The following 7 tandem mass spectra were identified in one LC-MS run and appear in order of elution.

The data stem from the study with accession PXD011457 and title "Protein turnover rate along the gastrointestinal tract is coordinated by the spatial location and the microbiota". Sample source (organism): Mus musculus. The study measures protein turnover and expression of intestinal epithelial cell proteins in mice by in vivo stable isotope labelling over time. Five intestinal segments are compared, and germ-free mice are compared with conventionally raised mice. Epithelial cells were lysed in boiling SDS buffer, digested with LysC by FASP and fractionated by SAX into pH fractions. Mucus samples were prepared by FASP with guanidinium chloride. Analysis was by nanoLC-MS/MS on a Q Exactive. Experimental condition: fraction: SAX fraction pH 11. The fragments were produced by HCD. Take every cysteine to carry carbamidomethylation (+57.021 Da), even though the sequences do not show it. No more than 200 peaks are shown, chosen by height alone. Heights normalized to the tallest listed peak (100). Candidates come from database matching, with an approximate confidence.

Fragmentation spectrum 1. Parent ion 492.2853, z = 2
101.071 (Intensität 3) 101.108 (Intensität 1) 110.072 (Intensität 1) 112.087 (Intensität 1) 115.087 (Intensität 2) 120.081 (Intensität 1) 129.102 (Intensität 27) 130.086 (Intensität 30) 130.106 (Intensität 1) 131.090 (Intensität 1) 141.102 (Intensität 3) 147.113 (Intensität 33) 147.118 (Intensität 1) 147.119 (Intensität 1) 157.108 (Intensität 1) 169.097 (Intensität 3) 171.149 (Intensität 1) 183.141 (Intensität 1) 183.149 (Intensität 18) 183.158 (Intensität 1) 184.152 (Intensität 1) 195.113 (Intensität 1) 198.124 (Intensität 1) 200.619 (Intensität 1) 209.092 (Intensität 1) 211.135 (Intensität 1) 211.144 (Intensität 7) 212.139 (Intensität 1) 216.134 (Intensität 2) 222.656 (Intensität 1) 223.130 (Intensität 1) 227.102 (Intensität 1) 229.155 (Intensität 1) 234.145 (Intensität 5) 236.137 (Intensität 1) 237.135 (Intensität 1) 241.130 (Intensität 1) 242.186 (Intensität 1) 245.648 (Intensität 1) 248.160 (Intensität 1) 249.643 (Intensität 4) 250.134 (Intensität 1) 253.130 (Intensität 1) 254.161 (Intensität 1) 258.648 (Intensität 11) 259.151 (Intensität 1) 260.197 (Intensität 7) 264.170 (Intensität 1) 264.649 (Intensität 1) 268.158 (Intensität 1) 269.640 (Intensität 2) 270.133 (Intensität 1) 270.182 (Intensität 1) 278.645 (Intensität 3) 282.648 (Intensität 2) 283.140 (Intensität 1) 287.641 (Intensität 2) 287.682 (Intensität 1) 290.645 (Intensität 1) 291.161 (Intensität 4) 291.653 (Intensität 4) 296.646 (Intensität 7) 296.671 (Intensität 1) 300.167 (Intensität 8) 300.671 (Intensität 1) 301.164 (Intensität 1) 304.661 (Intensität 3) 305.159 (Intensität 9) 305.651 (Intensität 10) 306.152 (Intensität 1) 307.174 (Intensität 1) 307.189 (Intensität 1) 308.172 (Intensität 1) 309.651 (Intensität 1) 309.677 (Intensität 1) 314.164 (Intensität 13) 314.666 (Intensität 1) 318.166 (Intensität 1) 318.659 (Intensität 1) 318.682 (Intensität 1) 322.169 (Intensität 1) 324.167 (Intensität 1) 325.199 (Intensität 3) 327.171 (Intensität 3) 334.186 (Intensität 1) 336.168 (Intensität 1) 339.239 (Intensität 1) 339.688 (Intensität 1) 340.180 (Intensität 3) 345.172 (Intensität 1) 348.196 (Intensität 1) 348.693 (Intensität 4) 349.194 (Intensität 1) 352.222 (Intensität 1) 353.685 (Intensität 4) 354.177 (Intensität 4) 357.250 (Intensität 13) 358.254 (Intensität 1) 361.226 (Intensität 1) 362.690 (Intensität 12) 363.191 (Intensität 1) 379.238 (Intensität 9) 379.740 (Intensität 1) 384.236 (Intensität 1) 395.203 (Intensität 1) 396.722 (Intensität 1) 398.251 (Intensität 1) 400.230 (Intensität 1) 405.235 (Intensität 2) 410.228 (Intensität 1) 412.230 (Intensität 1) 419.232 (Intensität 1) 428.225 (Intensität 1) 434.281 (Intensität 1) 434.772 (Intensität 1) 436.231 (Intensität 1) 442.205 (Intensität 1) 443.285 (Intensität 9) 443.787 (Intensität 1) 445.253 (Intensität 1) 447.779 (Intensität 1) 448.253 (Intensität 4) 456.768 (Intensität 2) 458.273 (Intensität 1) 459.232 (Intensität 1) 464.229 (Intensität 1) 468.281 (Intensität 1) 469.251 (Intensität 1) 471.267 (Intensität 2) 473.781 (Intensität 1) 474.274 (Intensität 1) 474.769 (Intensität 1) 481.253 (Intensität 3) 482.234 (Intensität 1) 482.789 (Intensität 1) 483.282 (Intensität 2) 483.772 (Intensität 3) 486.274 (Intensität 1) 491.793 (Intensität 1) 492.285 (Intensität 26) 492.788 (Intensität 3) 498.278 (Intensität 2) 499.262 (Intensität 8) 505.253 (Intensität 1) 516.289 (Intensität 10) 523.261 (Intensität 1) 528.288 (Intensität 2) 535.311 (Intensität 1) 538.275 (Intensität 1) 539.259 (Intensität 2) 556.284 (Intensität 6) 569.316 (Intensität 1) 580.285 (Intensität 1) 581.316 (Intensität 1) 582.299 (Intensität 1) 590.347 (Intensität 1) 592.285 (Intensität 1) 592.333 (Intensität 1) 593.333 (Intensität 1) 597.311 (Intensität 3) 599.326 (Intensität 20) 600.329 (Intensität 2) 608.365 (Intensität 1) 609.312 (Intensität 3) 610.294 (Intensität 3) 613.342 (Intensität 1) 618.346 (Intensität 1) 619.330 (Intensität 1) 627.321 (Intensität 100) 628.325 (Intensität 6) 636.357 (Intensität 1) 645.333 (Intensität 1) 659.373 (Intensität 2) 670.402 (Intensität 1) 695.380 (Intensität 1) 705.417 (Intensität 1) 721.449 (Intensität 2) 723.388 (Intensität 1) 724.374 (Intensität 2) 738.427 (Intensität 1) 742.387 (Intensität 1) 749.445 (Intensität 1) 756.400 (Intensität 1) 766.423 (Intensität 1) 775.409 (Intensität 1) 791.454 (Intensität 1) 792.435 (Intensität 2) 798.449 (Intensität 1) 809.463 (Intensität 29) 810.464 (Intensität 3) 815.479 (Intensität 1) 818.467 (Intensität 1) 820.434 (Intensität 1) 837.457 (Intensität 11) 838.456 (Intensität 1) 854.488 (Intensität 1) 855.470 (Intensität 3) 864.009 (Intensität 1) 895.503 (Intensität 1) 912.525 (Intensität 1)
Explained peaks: 147.113 (y1 +K); 260.197 (y2 +L); 357.250 (y3 +P); 659.373 (y6 +SSQ); 815.479 (y7 +R); 912.525 (y8 +P); 456.768 (y8++); 169.097 (b2 +AP); 325.199 (b3 +R); 412.230 (b4 +S); 499.262 (b5 +S); 250.134 (b5++); 627.321 (b6 +Q); 314.164 (b6++); 724.374 (b7 +P); 362.690 (b7++); 837.457 (b8 +L); 419.232 (b8++); 129.102 (y1-H2O); 130.086 (y1-NH3); 242.186 (y2-H2O); 339.239 (y3-H2O); 468.281 (y4-NH3); 798.449 (y7-NH3); 895.503 (y8-NH3); 448.253 (y8-NH3++); 307.189 (b3-H2O); 308.172 (b3-NH3); 395.203 (b4-NH3); 481.253 (b5-H2O); 482.234 (b5-NH3); 241.130 (b5-H2O++); 609.312 (b6-H2O); 610.294 (b6-NH3); 305.159 (b6-H2O++); 305.651 (b6-NH3++); 353.685 (b7-H2O++); 354.177 (b7-NH3++); 820.434 (b8-NH3); 410.228 (b8-H2O++); 141.102 (a2); 384.236 (a4); 471.267 (a5); 599.326 (a6); 809.463 (a8); 483.282 (parent-H2O++); 483.772 (parent-NH3++); 492.285 (parent++); 183.149 (internal PL-CO); 211.144 (internal PL); 254.161 (internal PR); 428.225 (internal PRSS); 459.232 (internal RSSQ); 556.284 (internal PRSSQ); 101.071 (immonium Q); 101.108 (immonium K); 112.087 (immonium R-NH3); 130.106 (y1-H2O 13C); 131.090 (y1-NH3 13C); 184.152 (internal PL-CO 13C); 306.152 (b6-NH3++ 13C); 314.666 (b6++ 13C); 358.254 (y3 13C); 363.191 (b7++ 13C); 492.788 (parent++ 13C); 600.329 (a6 13C); 628.325 (b6 13C); 810.464 (a8 13C); 838.456 (b8 13C)
Best match: APRSSQPLK (0.99)
Probably co-isolated: QLRHTISK (2+, m/z 491.79): 234.145 (y2); 398.251 (b3); 535.311 (b4); 636.357 (b5); 749.445 (b6)

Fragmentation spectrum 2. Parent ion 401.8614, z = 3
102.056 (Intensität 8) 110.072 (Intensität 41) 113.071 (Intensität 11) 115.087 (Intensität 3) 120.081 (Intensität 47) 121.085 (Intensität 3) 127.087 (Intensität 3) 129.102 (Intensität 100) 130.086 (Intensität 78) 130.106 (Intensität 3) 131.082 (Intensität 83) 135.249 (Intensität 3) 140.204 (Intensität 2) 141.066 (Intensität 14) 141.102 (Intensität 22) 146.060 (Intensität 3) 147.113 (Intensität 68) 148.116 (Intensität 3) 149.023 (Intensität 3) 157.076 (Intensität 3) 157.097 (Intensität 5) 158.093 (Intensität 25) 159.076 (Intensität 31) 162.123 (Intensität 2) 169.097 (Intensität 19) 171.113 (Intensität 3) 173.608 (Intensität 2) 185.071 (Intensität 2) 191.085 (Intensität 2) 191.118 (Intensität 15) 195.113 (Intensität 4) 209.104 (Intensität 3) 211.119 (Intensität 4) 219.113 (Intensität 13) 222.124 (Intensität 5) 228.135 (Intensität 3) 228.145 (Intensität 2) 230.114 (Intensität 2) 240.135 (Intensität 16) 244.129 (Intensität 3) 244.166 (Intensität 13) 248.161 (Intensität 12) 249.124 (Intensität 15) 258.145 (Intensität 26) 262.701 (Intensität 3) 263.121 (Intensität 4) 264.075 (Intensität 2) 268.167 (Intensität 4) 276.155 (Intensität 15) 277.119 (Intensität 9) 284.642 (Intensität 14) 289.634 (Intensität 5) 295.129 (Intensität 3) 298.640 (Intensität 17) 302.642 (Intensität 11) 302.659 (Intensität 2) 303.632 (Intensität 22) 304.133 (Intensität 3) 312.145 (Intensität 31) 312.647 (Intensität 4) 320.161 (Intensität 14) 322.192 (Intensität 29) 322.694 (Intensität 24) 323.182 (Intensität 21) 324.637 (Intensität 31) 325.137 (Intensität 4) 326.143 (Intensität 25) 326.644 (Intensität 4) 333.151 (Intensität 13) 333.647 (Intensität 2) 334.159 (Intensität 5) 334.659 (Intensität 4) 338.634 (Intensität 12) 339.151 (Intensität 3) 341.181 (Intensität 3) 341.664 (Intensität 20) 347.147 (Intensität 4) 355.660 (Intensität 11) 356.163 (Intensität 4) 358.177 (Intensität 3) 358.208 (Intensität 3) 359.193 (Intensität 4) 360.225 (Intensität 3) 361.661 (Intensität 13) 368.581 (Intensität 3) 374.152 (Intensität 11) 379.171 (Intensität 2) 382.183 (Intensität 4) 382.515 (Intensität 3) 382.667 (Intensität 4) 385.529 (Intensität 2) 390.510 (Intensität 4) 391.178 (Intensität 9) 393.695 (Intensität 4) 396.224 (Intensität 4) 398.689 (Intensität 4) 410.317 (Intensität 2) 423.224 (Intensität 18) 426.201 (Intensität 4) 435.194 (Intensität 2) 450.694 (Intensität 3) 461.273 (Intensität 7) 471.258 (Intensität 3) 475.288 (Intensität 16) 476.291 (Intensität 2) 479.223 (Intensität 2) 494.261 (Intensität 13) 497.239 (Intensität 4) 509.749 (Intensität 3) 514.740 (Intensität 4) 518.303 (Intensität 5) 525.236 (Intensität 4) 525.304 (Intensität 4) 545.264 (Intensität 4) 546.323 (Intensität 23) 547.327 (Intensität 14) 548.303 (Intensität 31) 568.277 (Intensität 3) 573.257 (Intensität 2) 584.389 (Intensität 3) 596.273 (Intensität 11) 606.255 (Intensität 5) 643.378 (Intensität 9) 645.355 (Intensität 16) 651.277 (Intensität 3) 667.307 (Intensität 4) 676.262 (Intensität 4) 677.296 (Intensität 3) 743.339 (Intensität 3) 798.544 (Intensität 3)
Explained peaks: 147.113 (y1 +K); 276.155 (y2 +E); 423.224 (y3 +F); 494.261 (y4 +A); 509.749 (y8++); 545.264 (y9++ +A); 573.257 (b5); 355.660 (b6++ +H); 391.178 (b7++ +A); 129.102 (y1-H2O); 130.086 (y1-NH3); 258.145 (y2-H2O); 347.147 (b6-NH3++); 382.667 (b7-NH3++); 158.093 (a2); 525.236 (internal ARCH); 102.056 (immonium E); 110.072 (immonium H); 120.081 (immonium F); 121.085 (immonium F 13C); 130.106 (y1-H2O 13C); 148.116 (y1 13C); 356.163 (b6++ 13C)
Best match: NAARCHAFEK (0.99)
Probably co-isolated: SAPSTGGVK (2+, m/z 402.22): 159.076 (b2); 360.225 (y4); 461.273 (y5); 548.303 (y6); 645.355 (y7)

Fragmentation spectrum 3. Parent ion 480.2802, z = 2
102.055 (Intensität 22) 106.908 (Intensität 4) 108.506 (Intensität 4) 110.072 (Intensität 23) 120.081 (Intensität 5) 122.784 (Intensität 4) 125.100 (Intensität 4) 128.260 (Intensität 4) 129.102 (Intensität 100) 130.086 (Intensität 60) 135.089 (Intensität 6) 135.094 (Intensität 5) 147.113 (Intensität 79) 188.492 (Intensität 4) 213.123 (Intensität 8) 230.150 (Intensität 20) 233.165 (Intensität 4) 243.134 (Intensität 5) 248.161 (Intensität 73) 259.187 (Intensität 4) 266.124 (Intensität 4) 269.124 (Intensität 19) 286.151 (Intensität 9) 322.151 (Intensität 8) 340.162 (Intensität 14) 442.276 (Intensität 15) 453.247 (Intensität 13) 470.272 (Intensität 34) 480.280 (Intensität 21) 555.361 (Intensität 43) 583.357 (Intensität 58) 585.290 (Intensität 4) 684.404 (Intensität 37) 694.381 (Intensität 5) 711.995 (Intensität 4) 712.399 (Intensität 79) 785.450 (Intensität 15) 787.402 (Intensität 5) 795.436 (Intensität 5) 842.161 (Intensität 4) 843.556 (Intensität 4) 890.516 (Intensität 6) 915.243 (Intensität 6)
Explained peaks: 147.113 (y1 +K); 248.161 (y2 +T); 286.151 (b2 +ER); 470.272 (b4 +AL); 583.357 (b5 +L); 712.399 (b6 +E); 129.102 (y1-H2O); 130.086 (y1-NH3); 230.150 (y2-H2O); 269.124 (b2-NH3); 340.162 (b3-NH3); 453.247 (b4-NH3); 795.436 (b7-H2O); 102.055 (a1); 442.276 (a4); 555.361 (a5); 684.404 (a6); 480.280 (parent++); 243.134 (internal LE)
Best match: ERALLETK (0.98)

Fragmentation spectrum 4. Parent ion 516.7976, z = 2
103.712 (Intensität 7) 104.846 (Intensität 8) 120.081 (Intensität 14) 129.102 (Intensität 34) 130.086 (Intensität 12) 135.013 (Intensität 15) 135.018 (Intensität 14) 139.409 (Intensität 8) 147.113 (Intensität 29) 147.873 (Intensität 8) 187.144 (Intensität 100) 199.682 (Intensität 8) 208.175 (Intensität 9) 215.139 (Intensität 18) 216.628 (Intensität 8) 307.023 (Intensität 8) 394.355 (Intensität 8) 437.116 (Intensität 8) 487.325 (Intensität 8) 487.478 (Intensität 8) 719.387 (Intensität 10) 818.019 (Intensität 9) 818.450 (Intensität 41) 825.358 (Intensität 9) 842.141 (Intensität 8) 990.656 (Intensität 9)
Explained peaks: 147.113 (y1 +K); 719.387 (y6); 818.450 (y7 +V); 215.139 (b2 +TL); 129.102 (y1-H2O); 130.086 (y1-NH3); 187.144 (a2)
Best match: TLVERVGMK (0.90)

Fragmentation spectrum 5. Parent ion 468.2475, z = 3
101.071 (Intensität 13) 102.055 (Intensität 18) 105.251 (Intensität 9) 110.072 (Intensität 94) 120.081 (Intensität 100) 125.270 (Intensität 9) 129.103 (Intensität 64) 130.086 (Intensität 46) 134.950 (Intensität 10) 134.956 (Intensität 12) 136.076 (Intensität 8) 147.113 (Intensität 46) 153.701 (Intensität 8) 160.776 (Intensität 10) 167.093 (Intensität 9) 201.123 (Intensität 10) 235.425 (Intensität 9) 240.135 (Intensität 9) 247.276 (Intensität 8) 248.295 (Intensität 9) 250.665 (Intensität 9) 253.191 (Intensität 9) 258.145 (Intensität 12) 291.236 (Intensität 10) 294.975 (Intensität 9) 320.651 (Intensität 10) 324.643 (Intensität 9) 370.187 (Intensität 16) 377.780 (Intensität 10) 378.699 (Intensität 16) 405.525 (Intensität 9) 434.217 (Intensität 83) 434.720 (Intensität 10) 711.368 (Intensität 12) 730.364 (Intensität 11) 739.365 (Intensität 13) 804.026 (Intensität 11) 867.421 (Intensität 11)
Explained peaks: 147.113 (y1 +K); 320.651 (b6++); 739.365 (b7 +V); 370.187 (b7++); 867.421 (b8 +Q); 434.217 (b8++); 129.103 (y1-H2O); 130.086 (y1-NH3); 258.145 (y2-H2O); 167.093 (a2); 711.368 (a7); 101.071 (immonium Q); 102.055 (immonium E); 110.072 (immonium H); 120.081 (immonium F); 434.720 (b8++ 13C)
Best match: HGGRTMVQLFEK (0.90)

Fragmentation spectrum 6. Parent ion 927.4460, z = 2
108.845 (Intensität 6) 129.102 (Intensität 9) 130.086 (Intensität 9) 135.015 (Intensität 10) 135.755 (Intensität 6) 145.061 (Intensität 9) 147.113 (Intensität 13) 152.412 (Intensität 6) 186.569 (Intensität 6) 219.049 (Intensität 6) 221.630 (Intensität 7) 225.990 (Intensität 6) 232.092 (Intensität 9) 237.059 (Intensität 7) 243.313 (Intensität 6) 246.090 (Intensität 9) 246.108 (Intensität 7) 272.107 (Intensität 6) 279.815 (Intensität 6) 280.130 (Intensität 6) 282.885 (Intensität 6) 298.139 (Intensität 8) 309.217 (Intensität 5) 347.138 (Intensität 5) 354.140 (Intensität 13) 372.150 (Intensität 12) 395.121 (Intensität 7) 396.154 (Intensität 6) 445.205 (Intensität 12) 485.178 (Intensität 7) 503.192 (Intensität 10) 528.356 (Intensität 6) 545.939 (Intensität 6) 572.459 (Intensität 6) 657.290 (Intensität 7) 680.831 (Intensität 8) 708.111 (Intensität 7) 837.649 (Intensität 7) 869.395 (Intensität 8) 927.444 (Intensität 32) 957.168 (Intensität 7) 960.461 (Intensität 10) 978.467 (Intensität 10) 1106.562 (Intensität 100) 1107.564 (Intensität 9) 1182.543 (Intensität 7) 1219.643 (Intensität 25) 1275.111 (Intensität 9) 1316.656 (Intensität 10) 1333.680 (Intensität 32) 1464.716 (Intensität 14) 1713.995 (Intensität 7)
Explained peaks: 147.113 (y1 +K); 1106.562 (y10); 1219.643 (y11 +L); 1333.680 (y12 +N); 1464.716 (y13 +M); 145.061 (b2 +SG); 232.092 (b3 +S); 129.102 (y1-H2O); 130.086 (y1-NH3); 1316.656 (y12-NH3); 372.150 (b5-H2O); 503.192 (b6-H2O); 927.444 (parent++); 246.090 (internal MN); 246.108 (internal SGT); 347.138 (internal TMN); 1107.564 (y10 13C)
Best match: SGSGTMNLGGSLTRQMEK (0.90)

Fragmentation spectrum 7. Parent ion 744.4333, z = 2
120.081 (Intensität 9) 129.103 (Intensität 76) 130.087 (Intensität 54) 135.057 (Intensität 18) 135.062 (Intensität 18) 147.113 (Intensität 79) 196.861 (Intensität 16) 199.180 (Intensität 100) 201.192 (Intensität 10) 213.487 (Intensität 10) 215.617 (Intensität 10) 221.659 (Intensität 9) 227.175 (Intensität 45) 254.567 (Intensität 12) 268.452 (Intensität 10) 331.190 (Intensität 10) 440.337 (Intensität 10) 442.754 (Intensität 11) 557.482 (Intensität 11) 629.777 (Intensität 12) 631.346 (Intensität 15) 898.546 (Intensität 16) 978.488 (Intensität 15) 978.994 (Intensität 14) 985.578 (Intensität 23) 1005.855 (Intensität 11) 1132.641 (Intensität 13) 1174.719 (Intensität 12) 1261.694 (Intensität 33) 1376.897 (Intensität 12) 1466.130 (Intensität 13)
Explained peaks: 147.113 (y1 +K); 898.546 (y8); 985.578 (y9 +S); 1132.641 (y10 +F); 1261.694 (y11 +E); 631.346 (y11++); 227.175 (b2 +LI); 129.103 (y1-H2O); 130.087 (y1-NH3); 199.180 (a2); 120.081 (immonium F)
Best match: LIEFSPLRATNVK (0.90)